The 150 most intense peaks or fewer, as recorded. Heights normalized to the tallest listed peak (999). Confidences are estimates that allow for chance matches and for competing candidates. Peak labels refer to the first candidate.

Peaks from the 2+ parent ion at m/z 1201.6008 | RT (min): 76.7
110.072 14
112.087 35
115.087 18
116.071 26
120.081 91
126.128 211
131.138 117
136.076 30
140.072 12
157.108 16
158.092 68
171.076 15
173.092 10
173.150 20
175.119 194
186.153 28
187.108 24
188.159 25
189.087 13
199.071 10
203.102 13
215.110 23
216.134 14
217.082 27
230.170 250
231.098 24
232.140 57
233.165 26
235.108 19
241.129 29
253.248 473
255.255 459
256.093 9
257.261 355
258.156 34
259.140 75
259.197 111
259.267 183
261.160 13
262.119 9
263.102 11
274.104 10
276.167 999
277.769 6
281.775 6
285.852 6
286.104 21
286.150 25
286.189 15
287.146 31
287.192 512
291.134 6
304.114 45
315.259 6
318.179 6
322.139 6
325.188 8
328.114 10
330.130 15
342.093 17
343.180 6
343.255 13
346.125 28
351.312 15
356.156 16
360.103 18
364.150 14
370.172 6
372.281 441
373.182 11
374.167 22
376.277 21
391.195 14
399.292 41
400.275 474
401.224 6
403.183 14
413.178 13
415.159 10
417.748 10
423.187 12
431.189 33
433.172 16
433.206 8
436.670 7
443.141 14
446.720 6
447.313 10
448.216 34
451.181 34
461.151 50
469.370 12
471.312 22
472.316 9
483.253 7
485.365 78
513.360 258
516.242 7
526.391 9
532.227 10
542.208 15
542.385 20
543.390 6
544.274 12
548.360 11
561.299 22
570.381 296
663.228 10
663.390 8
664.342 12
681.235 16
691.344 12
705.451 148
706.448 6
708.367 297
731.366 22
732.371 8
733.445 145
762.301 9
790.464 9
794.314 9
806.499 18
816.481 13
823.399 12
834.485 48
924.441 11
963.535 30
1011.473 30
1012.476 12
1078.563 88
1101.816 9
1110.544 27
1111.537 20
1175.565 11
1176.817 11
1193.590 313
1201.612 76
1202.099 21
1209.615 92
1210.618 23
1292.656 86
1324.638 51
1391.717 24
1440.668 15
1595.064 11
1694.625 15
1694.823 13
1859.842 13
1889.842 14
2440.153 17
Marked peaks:
175.119: y_1 +R
276.167: y_2 +T
391.195: y_3 +D
448.216: y_4 +G
561.299: y_5 +I
708.367: y_6 +F
823.399: y_7 +D
924.441: y_8 +T
1011.473: y_9 +S
1110.544: y_10 +V
1209.615: y_11 +V
1324.638: y_12 +D
1889.842: y_17
287.192: b_1 +[TMT6plex]-G
400.275: b_2 +I
513.360: b_3 +L
570.381: b_4 +G
733.445: b_5 +Y
834.485: b_6 +T
963.535: b_7 +E
1078.563: b_8 +D
1193.590: b_9 +D
1292.656: b_10 +V
1391.717: b_11 +V
1694.823: b_14 +STD
157.108: y_1-H2O
158.092: y_1-NH3
258.156: y_2-H2O
259.140: y_2-NH3
373.182: y_3-H2O
374.167: y_3-NH3
431.189: y_4-NH3
544.274: y_5-NH3
691.344: y_6-NH3
816.481: b_6-H2O
259.197: a_1
372.281: a_2
485.365: a_3
542.385: a_4
705.451: a_5
806.499: a_6
171.076: ST-H2O internal
187.108: VS internal
189.087: ST internal
199.071: TD-H2O internal
203.102: TE-CO internal
217.082: TD internal
231.098: TE internal
233.165: FI-CO internal
235.108: DF-CO internal
256.093: GDT-H2O internal
261.160: FI internal
263.102: DF internal
274.104: GDT internal
286.104: STD-H2O internal
304.114: STD internal
318.179: FIG internal
322.139: GYT internal
328.114: TED-H2O internal
330.130: DDV internal
342.093: EDD-H2O internal
346.125: TED internal
360.103: EDD internal
364.150: TDF internal
403.183: VSTD internal
433.206: DFIG internal
451.181: GYTE internal
461.151: TEDD internal
112.087: imm. R-NH3
120.081: imm. F
136.076: imm. Y
230.170: intact tag
126.128: tag reporter
131.138: tag reporter
543.390: a_4 isotope
706.448: a_5 isotope
1012.476: y_9 isotope
1111.537: y_10 isotope
1210.618: y_11 isotope
Match: [TMT6plex]-GILGYTEDDVVSTDFIGDTR
Chance of being right: 99%
Lower-ranked matches: nothing close
Chemical formula: C102[13C]4H165N24[15N]O38 | Theoretical neutral mass: 2401.1852 Da | Precursor mass error: +0.8 ppm | Matched intensity: 72% | Observed mass: 2401.187 Da

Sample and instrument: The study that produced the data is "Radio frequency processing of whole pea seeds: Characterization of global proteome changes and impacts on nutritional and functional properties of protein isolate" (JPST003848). Sample organism: Lathyrus oleraceus subsp. oleraceus. Sample conditions: material: seed protein isolate. Enzymatic digestion was performed using trypsin. Source instrument: Q Exactive.